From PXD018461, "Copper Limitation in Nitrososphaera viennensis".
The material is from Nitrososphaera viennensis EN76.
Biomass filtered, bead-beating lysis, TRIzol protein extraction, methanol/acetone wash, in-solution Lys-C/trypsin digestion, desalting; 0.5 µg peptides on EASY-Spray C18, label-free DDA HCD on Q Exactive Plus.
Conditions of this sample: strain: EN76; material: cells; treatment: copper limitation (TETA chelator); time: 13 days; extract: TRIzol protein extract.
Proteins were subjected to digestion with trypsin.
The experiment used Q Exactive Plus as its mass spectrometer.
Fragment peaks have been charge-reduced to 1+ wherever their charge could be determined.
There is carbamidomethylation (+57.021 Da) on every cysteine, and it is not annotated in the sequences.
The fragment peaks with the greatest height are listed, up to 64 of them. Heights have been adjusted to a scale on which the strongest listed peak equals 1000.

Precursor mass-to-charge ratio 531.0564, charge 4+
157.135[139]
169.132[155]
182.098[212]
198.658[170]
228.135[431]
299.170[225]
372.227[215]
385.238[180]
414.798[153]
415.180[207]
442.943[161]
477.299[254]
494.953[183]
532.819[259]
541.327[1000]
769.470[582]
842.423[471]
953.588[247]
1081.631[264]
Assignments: 228.135 int VQ; 299.170 int VQA; 372.227 y4; 385.238 y8²⁺; 415.180 int DGIE; 477.299 y10²⁺; 532.819 y11-NH3²⁺; 541.327 y11²⁺; 769.470 y8; 842.423 b8; 953.588 y10
Shortlist: {"LKDGIEADVVQAIAGRIPGAK": "good"}
Modified residues: none
Monoisotopic mass: 2120.1954 Da
Precursor mass error: +0.5 ppm
Share of listed intensity explained: 74%
Bonds covered: 5 of 20
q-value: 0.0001
Protein's organism: Nitrososphaera viennensis
Order not shown by the fragments: L1-D8, A12-I13, A14-I17, P18-K21